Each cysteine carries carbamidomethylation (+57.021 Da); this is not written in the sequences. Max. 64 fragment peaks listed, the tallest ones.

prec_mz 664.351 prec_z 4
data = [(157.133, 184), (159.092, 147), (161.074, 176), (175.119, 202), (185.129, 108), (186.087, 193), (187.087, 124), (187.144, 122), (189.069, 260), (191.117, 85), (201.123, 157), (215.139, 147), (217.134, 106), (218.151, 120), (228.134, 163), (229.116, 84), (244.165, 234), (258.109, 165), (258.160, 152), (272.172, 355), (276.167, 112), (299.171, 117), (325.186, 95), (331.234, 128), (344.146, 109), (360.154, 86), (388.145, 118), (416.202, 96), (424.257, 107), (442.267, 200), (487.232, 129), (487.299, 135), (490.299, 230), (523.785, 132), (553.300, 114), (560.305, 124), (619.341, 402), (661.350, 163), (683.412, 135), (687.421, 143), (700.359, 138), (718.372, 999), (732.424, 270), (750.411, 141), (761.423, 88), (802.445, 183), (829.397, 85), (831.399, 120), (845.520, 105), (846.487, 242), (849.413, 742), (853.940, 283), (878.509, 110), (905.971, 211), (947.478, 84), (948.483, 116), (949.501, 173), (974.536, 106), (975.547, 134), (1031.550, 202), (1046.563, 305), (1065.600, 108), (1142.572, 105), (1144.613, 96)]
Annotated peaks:
  218.151 y(2) +AK
  331.234 y(3) +L
  560.305 y(5) +ND
  661.350 y(6) +T
  718.372 y(7) +G
  849.413 y(8) +M
  948.483 y(9) +V
  189.069 b(2) +GM
  416.202 b(4) +LN
  487.232 b(5) +A
  201.123 y(2)-NH3
  700.359 y(7)-H2O
  831.399 y(8)-H2O
  161.074 a(2)
  299.171 internal LNA
  388.145 internal GTND
Suggested sequence: GMLNAAQIAAHPLLTGFVMGTNDLAK - high
Elemental formula: C117H192N32O34S2 | Explained intensity: 33% | Cleavages seen: 10 of 25 | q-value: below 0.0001

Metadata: The study's record names Alteromonas macleodii and Ruegeria pomeroyi DSS-3. The sample: strain: DSS-3; material: cells; medium: glucose + acetate. Protease: trypsin. MS instrument: Orbitrap Fusion.